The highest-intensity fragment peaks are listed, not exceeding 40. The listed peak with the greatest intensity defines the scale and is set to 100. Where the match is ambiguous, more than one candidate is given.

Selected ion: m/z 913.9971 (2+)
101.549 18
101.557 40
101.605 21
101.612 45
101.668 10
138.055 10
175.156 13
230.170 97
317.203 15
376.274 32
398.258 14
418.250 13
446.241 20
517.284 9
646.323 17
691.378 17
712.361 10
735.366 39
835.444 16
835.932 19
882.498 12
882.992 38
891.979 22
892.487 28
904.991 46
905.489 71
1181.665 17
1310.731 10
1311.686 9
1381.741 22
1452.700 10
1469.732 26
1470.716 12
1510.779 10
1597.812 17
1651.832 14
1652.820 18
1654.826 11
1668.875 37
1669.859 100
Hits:
1) [TMT6plex]-SEAELNTVLNEK[TMT6plex], carrying a sodium ion in place of a proton (+21.982 Da) at an undetermined site | 0.40
2) anything else | 0.60
Precursor neutral mass: 1825.980 Da
Labelled peaks:
101.549 18 none
101.557 40 none
101.605 21 none
101.612 45 none
101.668 10 none
138.055 10 none
175.156 13 none
230.170 97 cleaved tag
317.203 15 b1
376.274 32 y1
398.258 14 none
418.250 13 a2
446.241 20 b2
517.284 9 b3
646.323 17 b4
691.378 17 y10(2+)
712.361 10 none
735.366 39 none
835.444 16 none
835.932 19 none
882.498 12 none
882.992 38 none
891.979 22 none
892.487 28 none
904.991 46 prec-H2O(2+)
905.489 71 prec-NH3(2+)
1181.665 17 y8
1310.731 10 y9
1311.686 9 none
1381.741 22 y10
1452.700 10 none
1469.732 26 none
1470.716 12 none
1510.779 10 y11
1597.812 17 none
1651.832 14 none
1652.820 18 none
1654.826 11 none
1668.875 37 none
1669.859 100 none

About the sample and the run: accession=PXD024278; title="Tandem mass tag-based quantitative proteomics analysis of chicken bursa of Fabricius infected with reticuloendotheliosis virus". Sampled organism(s): Gallus gallus. The study examines how reticuloendotheliosis virus infection changes the proteome of the chicken bursa of Fabricius over time. Uninfected control chickens were compared with chickens 7, 14, 21 and 28 days after intraperitoneal infection, three chickens per group, using TMT labelling with all groups pooled in each multiplexed set. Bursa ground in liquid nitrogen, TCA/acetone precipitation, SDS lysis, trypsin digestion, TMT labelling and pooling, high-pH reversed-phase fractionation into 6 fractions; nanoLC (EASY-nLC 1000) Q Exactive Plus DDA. Experimental condition: strain: specific-pathogen-free chicken; material: bursa of Fabricius; fraction: 5. Proteins were proteolysed with trypsin. Setup: Q Exactive Plus, HCD.